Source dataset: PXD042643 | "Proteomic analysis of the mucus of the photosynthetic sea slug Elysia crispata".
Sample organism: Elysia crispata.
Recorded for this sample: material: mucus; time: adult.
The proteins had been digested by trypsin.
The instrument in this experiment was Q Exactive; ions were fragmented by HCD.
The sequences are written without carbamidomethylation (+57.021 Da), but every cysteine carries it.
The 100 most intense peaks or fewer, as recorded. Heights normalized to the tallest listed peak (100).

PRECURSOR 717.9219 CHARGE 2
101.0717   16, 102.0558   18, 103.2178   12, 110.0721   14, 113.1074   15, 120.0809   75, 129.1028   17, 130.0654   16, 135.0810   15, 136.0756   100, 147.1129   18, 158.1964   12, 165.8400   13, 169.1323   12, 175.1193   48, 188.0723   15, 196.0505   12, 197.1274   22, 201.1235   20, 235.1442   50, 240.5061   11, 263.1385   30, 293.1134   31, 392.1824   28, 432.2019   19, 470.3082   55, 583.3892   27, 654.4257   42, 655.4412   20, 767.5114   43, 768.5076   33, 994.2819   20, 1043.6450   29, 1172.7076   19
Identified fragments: 102.06 (imm E); 136.08 (imm Y); 169.13 (internal PV-CO); 175.12 (y1); 197.13 (internal PV); 235.14 (a2); 263.14 (b2); 293.11 (internal YE); 392.18 (b3); 470.31 (y4); 583.39 (y5); 654.43 (y6); 767.51 (y7); 768.51 (y7 isotope); 1043.65 (y9); 1172.71 (y10)
Rank 1: VYEYLLAIPVVR, high, 99%
Mods: none; Mass error: +0.7 ppm; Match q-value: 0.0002; Measured neutral mass: 1433.829 Da